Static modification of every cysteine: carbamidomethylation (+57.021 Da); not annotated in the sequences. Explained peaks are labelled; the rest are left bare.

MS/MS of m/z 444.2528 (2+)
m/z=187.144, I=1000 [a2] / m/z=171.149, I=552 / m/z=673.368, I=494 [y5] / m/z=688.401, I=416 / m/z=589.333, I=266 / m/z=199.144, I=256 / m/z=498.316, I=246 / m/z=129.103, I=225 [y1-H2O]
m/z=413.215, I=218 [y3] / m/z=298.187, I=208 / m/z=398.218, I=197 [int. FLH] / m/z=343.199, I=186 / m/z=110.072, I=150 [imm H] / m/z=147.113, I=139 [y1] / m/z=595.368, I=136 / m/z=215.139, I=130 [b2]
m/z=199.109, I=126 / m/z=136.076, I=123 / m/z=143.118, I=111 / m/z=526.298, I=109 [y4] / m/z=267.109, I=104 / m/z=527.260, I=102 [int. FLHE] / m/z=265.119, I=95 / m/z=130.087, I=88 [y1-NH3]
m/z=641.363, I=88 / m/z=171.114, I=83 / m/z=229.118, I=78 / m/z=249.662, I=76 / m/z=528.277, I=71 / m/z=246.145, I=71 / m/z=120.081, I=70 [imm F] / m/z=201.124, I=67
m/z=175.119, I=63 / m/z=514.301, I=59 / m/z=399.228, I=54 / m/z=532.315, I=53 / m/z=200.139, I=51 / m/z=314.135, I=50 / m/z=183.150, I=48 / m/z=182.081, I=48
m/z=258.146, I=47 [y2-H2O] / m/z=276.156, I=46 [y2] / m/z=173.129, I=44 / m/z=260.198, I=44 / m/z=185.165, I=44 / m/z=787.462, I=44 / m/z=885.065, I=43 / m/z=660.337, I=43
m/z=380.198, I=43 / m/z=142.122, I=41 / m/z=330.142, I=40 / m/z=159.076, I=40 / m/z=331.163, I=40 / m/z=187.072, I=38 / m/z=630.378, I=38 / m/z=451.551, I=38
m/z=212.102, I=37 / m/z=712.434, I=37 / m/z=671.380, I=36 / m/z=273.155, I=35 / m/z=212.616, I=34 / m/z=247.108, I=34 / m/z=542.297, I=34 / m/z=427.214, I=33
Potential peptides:
1) TIFLHEK: very high, 99%
Modifications: none; Monoisotopic mass: 886.4913 Da; Mass error: -0.2 ppm; Matched intensity: 39%; Measured neutral mass: 886.491 Da; Cleavage: one end was not made by the enzyme

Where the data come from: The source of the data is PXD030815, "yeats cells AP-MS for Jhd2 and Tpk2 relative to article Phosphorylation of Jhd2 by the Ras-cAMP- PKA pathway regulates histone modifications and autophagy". Species: Saccharomyces cerevisiae. Recorded for this sample: material: affinity-purified protein complexes from cell lysate; medium: YPD rich medium; time: grown to OD600 1.0; extract: anti-FLAG or IgG bead affinity purification, on-bead trypsin digest. Digest: trypsin. For these measurements the instrument was Q Exactive HF and fragmentation was done by HCD.